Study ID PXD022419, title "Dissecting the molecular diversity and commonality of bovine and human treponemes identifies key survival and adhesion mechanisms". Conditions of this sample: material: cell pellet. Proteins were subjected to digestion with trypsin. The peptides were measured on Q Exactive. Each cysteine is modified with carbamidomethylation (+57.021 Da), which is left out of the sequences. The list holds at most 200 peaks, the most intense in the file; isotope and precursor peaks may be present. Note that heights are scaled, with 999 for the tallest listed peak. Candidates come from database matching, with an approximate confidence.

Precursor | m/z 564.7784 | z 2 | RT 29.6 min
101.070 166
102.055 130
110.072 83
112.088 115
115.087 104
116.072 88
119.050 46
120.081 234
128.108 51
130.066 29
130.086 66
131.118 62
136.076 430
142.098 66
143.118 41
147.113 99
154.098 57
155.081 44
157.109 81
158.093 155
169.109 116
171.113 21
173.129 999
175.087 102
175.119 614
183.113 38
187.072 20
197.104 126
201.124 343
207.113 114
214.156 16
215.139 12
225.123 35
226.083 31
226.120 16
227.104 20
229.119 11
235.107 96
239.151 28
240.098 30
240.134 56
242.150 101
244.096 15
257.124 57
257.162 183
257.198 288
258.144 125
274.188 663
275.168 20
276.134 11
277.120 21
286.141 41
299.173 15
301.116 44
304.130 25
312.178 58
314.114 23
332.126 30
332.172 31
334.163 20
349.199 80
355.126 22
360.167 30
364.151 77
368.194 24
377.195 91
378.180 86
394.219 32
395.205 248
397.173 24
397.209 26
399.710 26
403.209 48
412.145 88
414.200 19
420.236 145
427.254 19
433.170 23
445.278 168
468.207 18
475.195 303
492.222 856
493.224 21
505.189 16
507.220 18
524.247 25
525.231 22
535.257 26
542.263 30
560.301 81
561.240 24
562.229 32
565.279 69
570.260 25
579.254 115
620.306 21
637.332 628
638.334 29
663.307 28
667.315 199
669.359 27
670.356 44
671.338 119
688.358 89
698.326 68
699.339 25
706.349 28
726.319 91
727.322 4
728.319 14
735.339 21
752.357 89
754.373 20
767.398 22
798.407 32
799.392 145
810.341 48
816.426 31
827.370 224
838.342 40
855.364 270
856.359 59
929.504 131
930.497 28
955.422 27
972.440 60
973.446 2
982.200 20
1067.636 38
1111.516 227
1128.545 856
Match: RGYN[+0.9840]SFEVR
ID confidence: very strong, 99%
Mods: deamidation on N4
Chemical formula: C49H73N15O16
Share of listed intensity explained: 50%
Source protein: Flagellar filament outer layer protein FlaA (HMPREF9195_00015, A0AA87NS52)
Residues the ladder does not order: G2-Y3
Assignments: y1 (175.119) | y2 (274.188) | y5 (637.332) | y6 (752.357) | y8 (972.440) | b3 (377.195) | b4 (492.222) | b5 (579.254) | b6 (726.319) | b7 (855.364) | y1-H2O (157.109) | y1-NH3 (158.093) | y2-NH3 (257.162) | y5-NH3 (620.306) | y6-NH3 (735.339) | y8-NH3 (955.422) | b2-NH3 (197.104) | b3-NH3 (360.167) | b4-NH3 (475.195) | b5-H2O (561.240) | b5-NH3 (562.229) | b7-NH3 (838.342) | a3 (349.199) | a6 (698.326) | a7 (827.370) | precursor (1128.545) | int. SFE (364.151) | E immonium (102.055) | R-NH3 immonium (112.088) | F immonium (120.081) | Y immonium (136.076) | b4 isotope (493.224) | y5 isotope (638.334) | b6 isotope (727.322) | y8 isotope (973.446)